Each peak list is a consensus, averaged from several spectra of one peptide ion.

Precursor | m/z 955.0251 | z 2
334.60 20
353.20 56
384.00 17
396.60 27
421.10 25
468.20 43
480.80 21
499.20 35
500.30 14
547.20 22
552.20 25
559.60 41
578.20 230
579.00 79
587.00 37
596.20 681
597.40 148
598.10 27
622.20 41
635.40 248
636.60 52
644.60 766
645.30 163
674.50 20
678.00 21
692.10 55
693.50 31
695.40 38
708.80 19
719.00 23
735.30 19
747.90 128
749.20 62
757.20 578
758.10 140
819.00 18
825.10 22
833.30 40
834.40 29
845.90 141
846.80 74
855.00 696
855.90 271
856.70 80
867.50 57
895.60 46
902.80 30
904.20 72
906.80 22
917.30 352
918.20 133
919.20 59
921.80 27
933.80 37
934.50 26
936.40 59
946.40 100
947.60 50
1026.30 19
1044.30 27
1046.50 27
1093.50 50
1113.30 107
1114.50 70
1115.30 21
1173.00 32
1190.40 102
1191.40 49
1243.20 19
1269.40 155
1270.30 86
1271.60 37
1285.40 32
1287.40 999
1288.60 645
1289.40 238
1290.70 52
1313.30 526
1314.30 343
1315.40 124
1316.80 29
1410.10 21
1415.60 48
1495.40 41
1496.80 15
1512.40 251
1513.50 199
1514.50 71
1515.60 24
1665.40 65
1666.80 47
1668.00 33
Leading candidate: AEPVPKPPPETAVPPGTPK
Estimated probability: 99%
Modifications: none; Formula: C88H141N21O26; Monoisotopic mass: 1908.0357 Da; Matched intensity: 64%; Cleavages seen: 7 of 18; Protein match: Protein bassoon (Bsn, O88778)
Annotation: 384.00 -> y4-H2O | 547.20 -> y11^2+ | 578.20 -> y6-H2O | 596.20 -> y6 | 622.20 -> b6 | 635.40 -> y13-H2O^2+ | 644.60 -> y13^2+ | 719.00 -> b7 | 747.90 -> y15-H2O^2+ | 749.20 -> y8-NH3 | 757.20 -> y15^2+ | 845.90 -> y17-H2O^2+ | 855.00 -> y17^2+ | 1093.50 -> y11 | 1190.40 -> y12 | 1191.40 -> y12 isotope | 1269.40 -> y13-H2O | 1270.30 -> y13-H2O isotope | 1287.40 -> y13 | 1288.60 -> y13 isotope | 1313.30 -> b13 | 1314.30 -> b13 isotope | 1415.60 -> y14 | 1512.40 -> y15 | 1513.50 -> y15 isotope

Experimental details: The sample is from Rattus norvegicus. Frag. method: CID. Expect fragment mass errors of up to 0.5 m/z.